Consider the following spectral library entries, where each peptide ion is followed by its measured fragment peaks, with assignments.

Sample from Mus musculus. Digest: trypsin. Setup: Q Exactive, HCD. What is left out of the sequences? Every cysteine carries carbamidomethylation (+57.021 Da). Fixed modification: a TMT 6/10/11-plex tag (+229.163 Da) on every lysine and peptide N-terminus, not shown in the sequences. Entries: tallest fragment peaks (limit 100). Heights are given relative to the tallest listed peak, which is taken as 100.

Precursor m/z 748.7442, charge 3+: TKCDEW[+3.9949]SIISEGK
102.056, 6 [imm(E)]; 108.784, 5; 110.072, 21; 115.326, 4; 120.082, 5; 135.033, 5; 136.076, 8; 146.060, 8; 148.525, 5; 159.133, 5
162.569, 5; 175.119, 10; 176.160, 5; 188.160, 10; 214.372, 5; 230.171, 100 [intact tag]; 288.469, 5; 302.276, 5; 303.427, 6; 344.743, 7 [b2++]
376.276, 34 [y1]; 385.724, 5; 415.814, 5; 433.299, 69 [y2]; 445.299, 7; 446.280, 5; 460.140, 5; 473.329, 6; 482.272, 74 [b4++]; 494.253, 5
546.793, 6 [b5++]; 555.307, 39; 557.490, 5; 562.340, 25 [y3]; 581.376, 6; 641.830, 37 [b6++]; 646.743, 5; 649.373, 80 [y4]; 671.347, 36; 676.342, 22 [b7-H2O++]
676.843, 40; 685.345, 40 [b7++]; 685.847, 49 [b7++ isotope]; 705.379, 7; 728.395, 8; 733.888, 6; 741.890, 10 [b8++]; 762.456, 43 [y5]; 846.599, 5; 860.272, 5
902.531, 6; 963.537, 5 [b4]; 1044.545, 7; 1454.880, 6
Certainty: probable

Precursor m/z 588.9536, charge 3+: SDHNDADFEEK
102.056, 23 [imm(E)]; 110.072, 49 [imm(H)]; 120.081, 28 [imm(F)]; 147.113, 37; 158.118, 40; 170.118, 3; 172.133, 3; 173.149, 3; 175.119, 5; 175.156, 4
176.160, 4; 184.133, 5; 186.076, 28; 188.128, 10; 188.160, 2; 200.129, 3; 200.139, 10; 201.124, 6; 213.051, 2; 213.087, 6
218.150, 32; 230.077, 10 [internal ND]; 230.170, 46 [intact tag]; 231.097, 4 [internal EE-CO]; 235.108, 7; 241.082, 7 [internal EE-H2O]; 243.134, 5; 249.123, 6 [internal FE-CO]; 259.092, 4 [internal EE]; 262.145, 4
271.150, 36; 274.187, 7; 276.143, 7 [b3-H2O++]; 277.118, 3 [internal FE]; 284.088, 3; 285.148, 44 [b3++]; 293.660, 5; 301.114, 2 [internal NDA]; 301.175, 2; 317.171, 17
317.202, 6 [b1]; 328.172, 5; 329.170, 12; 329.183, 8; 331.218, 8; 333.164, 8 [b4-H2O++]; 334.229, 7; 342.169, 41 [b4++]; 347.192, 4; 350.109, 3
360.244, 6; 373.197, 11; 375.249, 3; 376.276, 51 [y1]; 382.164, 9; 390.676, 9 [b5-H2O++]; 391.169, 44 [b5-NH3++]; 399.182, 3; 399.683, 100 [b5++]; 403.685, 3
412.690, 7; 417.682, 3; 426.197, 3 [b6-H2O++]; 426.688, 8 [b6-NH3++]; 431.224, 4; 432.230, 85 [b2]; 432.259, 2; 435.202, 15 [b6++]; 459.227, 2; 460.260, 16
475.344, 4; 476.235, 2; 483.709, 7 [b7-H2O++]; 484.202, 15 [b7-NH3++]; 487.308, 10 [y2-H2O]; 488.305, 2; 492.715, 37 [b7++]; 505.319, 40 [y2]; 541.296, 9 [a3]; 551.276, 4 [b3-H2O]
561.309, 8; 569.289, 33 [b3]; 576.394, 6; 616.351, 10 [y3-H2O]; 634.361, 27 [y3]; 659.349, 5; 674.391, 6; 683.330, 3 [b4]; 702.387, 31; 781.430, 14 [y4]
798.358, 7 [b5]; 803.434, 7; 804.459, 7; 831.430, 47; 861.496, 2; 896.457, 8 [y5]; 932.478, 11; 960.473, 33; 984.420, 3 [b7]; 1031.509, 6
Certainty: secure

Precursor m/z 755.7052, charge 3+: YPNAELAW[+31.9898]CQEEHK
102.055, 6 [imm(E)]; 110.072, 16 [imm(H)]; 120.045, 2; 133.043, 6 [imm(C(cam))]; 136.076, 2 [imm(Y)]; 146.060, 11; 156.077, 2; 167.082, 2; 173.071, 2; 173.150, 3
174.055, 23; 175.156, 3; 176.160, 5; 178.064, 4; 185.129, 2 [internal LA]; 186.153, 4; 188.160, 7; 191.081, 2; 201.087, 3 [internal AE]; 202.050, 9
212.103, 11 [internal PN]; 219.076, 3; 221.103, 3; 229.166, 2; 230.170, 100 [intact tag]; 236.103, 4; 240.098, 2 [internal QE-H2O]; 241.082, 3; 248.166, 2; 248.181, 3
249.098, 3 [internal EH-H2O]; 257.171, 13 [y2++]; 258.108, 2 [internal QE]; 267.109, 2 [internal EH]; 272.070, 2; 283.140, 6 [internal PNA]; 289.096, 4 [internal CQ]; 290.113, 4 [internal AW[+31.9898]]; 312.687, 4 [y3-H2O++]; 313.243, 3
315.259, 2; 315.676, 4; 338.186, 4; 343.254, 2; 359.249, 2 [y1-NH3]; 362.080, 2; 365.238, 17 [a1]; 375.273, 2; 376.276, 58 [y1]; 377.209, 2 [y4-H2O++]
379.107, 2 [internal W[+31.9898]C]; 384.187, 2; 386.260, 2; 393.233, 38 [b1]; 395.155, 3; 402.708, 4; 403.196, 2 [internal LAW[+31.9898]]; 412.182, 5 [internal PNAE]; 418.139, 2 [internal CQE]; 441.730, 4 [y5-NH3++]
457.297, 2; 459.251, 3; 467.236, 2; 495.323, 2 [y2-H2O]; 513.335, 38 [y2]; 525.266, 2 [internal PNAEL]; 539.306, 2; 564.861, 2; 578.858, 4; 604.329, 14 [b3]
622.343, 2; 624.366, 8 [y3-H2O]; 629.382, 2; 642.377, 12 [y3]; 647.370, 6 [a4]; 675.366, 18 [b4]; 693.380, 6; 699.920, 2; 735.747, 2; 736.083, 14
753.409, 4 [y4-H2O]; 757.434, 8; 771.419, 9 [y4]; 776.413, 6 [a5]; 804.409, 47 [b5]; 808.406, 3; 864.445, 2; 881.467, 2 [y5-H2O]; 882.454, 5 [y5-NH3]; 889.495, 3 [a6]
899.480, 3 [y5]; 917.493, 17 [b6]; 988.530, 9 [b7]; 1005.556, 6; 1024.559, 2; 1025.059, 3; 1059.507, 3 [y6]; 1206.602, 3 [b8]; 1260.556, 2 [y7-NH3]; 1348.614, 2 [y8]
Certainty: probable

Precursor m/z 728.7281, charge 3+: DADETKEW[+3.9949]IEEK
100.104, 4; 110.072, 11; 116.071, 3; 120.081, 2; 136.076, 2; 143.118, 3; 146.060, 3; 155.126, 2; 156.123, 3; 157.133, 3
158.093, 3; 158.130, 3; 158.136, 3; 171.113, 3; 173.150, 5; 175.119, 18; 175.157, 5; 176.160, 8; 183.149, 10; 186.153, 7
188.160, 11; 199.108, 4; 202.107, 4; 211.144, 6; 227.103, 5; 230.170, 100 [intact tag]; 237.168, 2; 246.134, 2; 248.181, 6; 257.186, 4
273.213, 10; 277.163, 4; 284.186, 3; 290.146, 15; 313.243, 4; 325.187, 6; 345.197, 32 [b1]; 376.276, 40 [y1]; 388.240, 6 [a2]; 416.235, 9 [b2]
429.267, 3; 433.261, 3; 434.245, 3; 472.278, 3; 473.329, 30; 487.308, 4 [y2-H2O]; 493.205, 2; 500.758, 3; 505.319, 20 [y2]; 531.262, 48 [b3]
545.813, 3; 554.352, 2; 559.296, 2; 559.808, 5 [b6++]; 587.371, 5; 610.333, 6; 616.352, 5 [y3-H2O]; 618.341, 2; 623.837, 2; 624.332, 10 [b7++]
632.309, 3 [a4]; 632.843, 28; 634.361, 24 [y3]; 660.305, 12 [b4]; 712.414, 3 [y7++]; 719.367, 17 [b8++]; 722.719, 3 [precursor-H2O+++]; 747.444, 10 [y4]; 761.351, 5 [b5]; 761.912, 2
762.414, 2; 762.937, 4 [y8++]; 763.438, 5 [y8++ isotope]; 775.908, 5 [b9++]; 776.410, 5 [b9++ isotope]; 778.376, 4; 797.510, 3; 818.454, 3 [y9-H2O++]; 827.459, 9 [y9++]; 827.960, 10 [y9++ isotope]
840.432, 7 [b10++]; 904.946, 3 [b11++]; 905.456, 4; 907.477, 3; 913.961, 2; 914.461, 3; 920.491, 19 [y11++]; 937.524, 7 [y5]; 978.511, 6; 1005.016, 3
1005.516, 8; 1013.521, 4; 1014.023, 20; 1014.525, 31; 1066.562, 5 [y6]; 1090.529, 2; 1093.542, 3; 1107.550, 3; 1265.680, 2; 1393.695, 3
Certainty: probable

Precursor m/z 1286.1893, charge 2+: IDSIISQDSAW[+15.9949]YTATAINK
100.097, 1; 110.072, 4; 120.081, 1; 132.045, 1; 136.076, 4 [imm(Y)]; 138.055, 4; 158.060, 4; 173.092, 1 [internal TA]; 173.150, 3; 175.087, 16
175.157, 1; 176.160, 4; 186.153, 6; 188.160, 9; 227.103, 1; 229.167, 4; 230.170, 100 [intact tag]; 244.093, 1 [internal QD]; 265.118, 1 [internal YT]; 298.140, 2
313.244, 3; 315.259, 14 [a1]; 331.125, 1 [internal SQD]; 338.150, 2 [internal W[+15.9949]Y-CO]; 343.254, 18 [b1]; 360.281, 4; 366.145, 2 [internal W[+15.9949]Y]; 376.276, 28 [y1]; 386.297, 2; 449.183, 2
457.276, 2; 458.282, 75 [b2]; 473.293, 9 [y2-NH3]; 490.319, 29 [y2]; 517.319, 13 [a3]; 527.304, 7 [b3-H2O]; 544.312, 1; 545.271, 1; 545.314, 56 [b3]; 603.403, 18 [y3]
612.391, 3; 628.386, 1; 630.403, 21 [a4]; 640.387, 8 [b4-H2O]; 657.409, 3 [y4-NH3]; 658.397, 42 [b4]; 674.440, 13 [y4]; 731.374, 1; 743.487, 4 [a5]; 771.482, 23 [b5]
775.488, 12 [y5]; 840.503, 4 [b6-H2O]; 846.526, 10 [y6]; 858.515, 8 [b6]; 875.540, 3; 947.572, 10 [y7]; 968.560, 4 [b7-H2O]; 986.566, 2 [b7]; 1101.601, 11 [b8]; 1110.638, 4 [y8]
1188.630, 4 [b9]; 1241.655, 2 [b10-H2O]; 1259.673, 5 [b10]; 1277.682, 1 [precursor-NH3++]; 1312.704, 3 [y9]; 1461.745, 3 [b11]; 1470.779, 3 [y11]; 1471.782, 3 [y11 isotope]; 1801.886, 1; 2245.032, 1
Certainty: probable